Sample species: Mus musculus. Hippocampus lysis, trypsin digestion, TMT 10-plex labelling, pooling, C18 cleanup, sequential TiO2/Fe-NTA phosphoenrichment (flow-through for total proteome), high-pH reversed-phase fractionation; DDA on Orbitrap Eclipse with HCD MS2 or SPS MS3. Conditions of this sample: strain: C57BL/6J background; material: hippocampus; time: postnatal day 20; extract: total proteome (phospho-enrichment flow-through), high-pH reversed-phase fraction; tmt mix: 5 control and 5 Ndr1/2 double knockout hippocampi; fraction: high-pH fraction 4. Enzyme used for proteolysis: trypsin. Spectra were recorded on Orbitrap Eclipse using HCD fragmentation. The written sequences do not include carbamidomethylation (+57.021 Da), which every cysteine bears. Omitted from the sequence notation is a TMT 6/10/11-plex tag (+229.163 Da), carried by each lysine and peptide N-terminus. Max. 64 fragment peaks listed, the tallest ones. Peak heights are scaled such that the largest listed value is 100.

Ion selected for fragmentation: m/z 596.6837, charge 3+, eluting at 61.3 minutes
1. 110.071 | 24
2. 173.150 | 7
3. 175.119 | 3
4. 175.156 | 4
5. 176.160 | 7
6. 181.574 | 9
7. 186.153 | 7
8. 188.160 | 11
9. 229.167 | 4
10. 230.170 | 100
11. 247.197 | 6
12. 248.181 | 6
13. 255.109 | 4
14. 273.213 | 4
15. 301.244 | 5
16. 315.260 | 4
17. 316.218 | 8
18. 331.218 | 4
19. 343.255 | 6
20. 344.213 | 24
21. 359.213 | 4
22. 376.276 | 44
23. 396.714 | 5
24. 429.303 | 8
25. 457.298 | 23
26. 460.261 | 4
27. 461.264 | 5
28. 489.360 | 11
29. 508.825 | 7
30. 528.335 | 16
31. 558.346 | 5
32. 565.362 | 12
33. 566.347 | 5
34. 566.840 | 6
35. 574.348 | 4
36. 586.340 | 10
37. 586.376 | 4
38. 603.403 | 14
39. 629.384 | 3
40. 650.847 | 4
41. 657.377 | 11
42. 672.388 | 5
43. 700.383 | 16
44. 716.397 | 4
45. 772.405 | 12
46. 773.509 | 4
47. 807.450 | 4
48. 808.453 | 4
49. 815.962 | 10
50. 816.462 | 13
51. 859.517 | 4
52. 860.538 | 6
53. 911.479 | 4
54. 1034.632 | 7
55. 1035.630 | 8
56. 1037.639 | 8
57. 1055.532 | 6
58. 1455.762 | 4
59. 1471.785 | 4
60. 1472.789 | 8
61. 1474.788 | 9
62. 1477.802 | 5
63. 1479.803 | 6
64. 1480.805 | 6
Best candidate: NLAEDRSGINLK
Match confidence: 99%
Mods: only the fixed ones | Formula: C71[13C]8H136N20[15N]2O24 | Monoisotopic mass: 1787.0307 Da | Explained intensity: 50% | Bonds covered: 10 of 11 | Source protein: Gephyrin (Gphn, Q8BUV3) | Residues: 29-40 | Protein's organism: Mus musculus | Precursor neutral mass: 1787.029 Da
Fragment assignments: 230.17 tag ion, 376.28 y1, 344.21 b1, 457.30 b2, 528.34 b3, 603.40 y3, 772.41 b5, 657.38 b4, 489.36 y2, 316.22 a1, 429.30 a2, 508.83 y7²⁺, 1055.53 b8-NH3, 860.54 y6, 773.51 y5, 586.38 y3-NH3, 911.48 b6-NH3, 629.38 a4